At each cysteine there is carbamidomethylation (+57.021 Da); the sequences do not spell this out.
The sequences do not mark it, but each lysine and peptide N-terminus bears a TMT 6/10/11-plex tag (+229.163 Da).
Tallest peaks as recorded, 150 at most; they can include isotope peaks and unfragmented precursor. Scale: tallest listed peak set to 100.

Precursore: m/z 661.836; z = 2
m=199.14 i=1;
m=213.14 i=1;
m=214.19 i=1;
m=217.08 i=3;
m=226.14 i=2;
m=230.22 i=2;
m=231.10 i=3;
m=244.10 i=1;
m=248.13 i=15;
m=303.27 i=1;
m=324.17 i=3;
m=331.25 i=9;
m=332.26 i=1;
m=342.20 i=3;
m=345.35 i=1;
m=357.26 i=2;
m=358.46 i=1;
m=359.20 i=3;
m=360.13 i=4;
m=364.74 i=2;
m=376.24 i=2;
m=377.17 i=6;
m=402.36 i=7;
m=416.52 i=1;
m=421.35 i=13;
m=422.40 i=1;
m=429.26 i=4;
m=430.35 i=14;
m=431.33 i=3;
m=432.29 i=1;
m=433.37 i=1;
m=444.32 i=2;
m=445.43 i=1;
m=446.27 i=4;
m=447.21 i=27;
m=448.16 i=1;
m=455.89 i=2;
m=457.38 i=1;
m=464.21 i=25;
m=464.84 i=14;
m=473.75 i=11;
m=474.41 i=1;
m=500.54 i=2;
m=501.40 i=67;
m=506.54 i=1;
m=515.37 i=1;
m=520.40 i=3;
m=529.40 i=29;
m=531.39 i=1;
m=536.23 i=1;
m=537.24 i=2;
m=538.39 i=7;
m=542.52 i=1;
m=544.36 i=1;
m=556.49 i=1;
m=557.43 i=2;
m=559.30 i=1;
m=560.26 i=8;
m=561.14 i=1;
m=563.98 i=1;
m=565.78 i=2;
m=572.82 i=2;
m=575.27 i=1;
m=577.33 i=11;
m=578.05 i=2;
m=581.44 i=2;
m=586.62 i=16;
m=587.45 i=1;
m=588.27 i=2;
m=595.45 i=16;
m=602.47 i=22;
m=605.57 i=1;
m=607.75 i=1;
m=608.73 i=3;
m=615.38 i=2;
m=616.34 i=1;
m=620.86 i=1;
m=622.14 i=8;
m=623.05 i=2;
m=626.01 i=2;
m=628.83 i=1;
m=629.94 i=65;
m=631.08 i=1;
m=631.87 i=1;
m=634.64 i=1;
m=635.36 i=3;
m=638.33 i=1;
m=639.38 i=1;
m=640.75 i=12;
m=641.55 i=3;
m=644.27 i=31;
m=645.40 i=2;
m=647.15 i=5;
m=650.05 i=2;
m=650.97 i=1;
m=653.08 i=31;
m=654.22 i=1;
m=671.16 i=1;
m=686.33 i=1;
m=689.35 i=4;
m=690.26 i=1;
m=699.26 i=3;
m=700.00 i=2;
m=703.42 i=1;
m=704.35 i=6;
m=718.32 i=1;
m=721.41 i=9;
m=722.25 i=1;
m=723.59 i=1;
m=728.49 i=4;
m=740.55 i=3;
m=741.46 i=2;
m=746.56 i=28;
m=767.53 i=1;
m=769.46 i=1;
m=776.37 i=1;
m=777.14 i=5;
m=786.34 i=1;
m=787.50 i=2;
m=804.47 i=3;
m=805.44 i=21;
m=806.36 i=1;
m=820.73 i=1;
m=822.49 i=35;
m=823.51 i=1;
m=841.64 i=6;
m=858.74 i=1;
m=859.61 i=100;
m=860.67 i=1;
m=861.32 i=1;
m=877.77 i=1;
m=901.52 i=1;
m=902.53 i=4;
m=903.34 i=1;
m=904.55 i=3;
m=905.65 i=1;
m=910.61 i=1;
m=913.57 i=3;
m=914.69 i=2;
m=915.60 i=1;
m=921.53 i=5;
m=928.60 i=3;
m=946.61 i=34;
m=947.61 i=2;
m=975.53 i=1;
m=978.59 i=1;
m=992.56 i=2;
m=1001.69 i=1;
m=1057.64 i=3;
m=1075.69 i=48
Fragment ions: 248.13 (y2 +ND), 377.17 (y3 +E), 464.21 (y4 +S), 577.33 (y5 +L), 721.41 (y7 +GS), 822.49 (y8 +T), 921.53 (y9 +V), 331.25 (b1 +T), 402.36 (b2 +A), 501.40 (b3 +V), 602.47 (b4 +T), 746.56 (b6 +GS), 859.61 (b7 +L), 946.61 (b8 +S), 1075.69 (b9 +E), 230.22 (y2-H2O), 231.10 (y2-NH3), 359.20 (y3-H2O), 360.13 (y3-NH3), 446.27 (y4-H2O), 447.21 (y4-NH3), 560.26 (y5-NH3), 704.35 (y7-NH3), 804.47 (y8-H2O), 805.44 (y8-NH3), 904.55 (y9-NH3), 728.49 (b6-H2O), 841.64 (b7-H2O), 928.60 (b8-H2O), 1057.64 (b9-H2O), 653.08 (prec-H2O²⁺), 448.16 (y4-NH3 isotope), 561.14 (y5-NH3 isotope), 722.25 (y7 isotope), 806.36 (y8-NH3 isotope), 823.51 (y8 isotope), 860.67 (b7 isotope), 905.65 (y9-NH3 isotope), 947.61 (b8 isotope)
Ranking:
#1 TAVTGSLSEND, secure
Elemental formula: C51[13C]4H92N13[15N]O23; Calculated mass: 1321.6564 Da; Intensity explained: 59%; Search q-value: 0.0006; Cleavage: one end was not made by the enzyme; Stretches of unproven order: G5-S6, N10-D11

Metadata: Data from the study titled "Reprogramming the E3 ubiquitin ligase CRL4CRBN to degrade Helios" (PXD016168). The sample derives from Homo sapiens. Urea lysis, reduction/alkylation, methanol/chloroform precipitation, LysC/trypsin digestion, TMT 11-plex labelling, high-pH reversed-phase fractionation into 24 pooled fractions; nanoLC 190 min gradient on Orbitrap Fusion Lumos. Cleaved with trypsin. The mass spectrometer used was Orbitrap Fusion Lumos, with CID as the fragmentation method. Fragment m/z values are accurate only to about 0.5.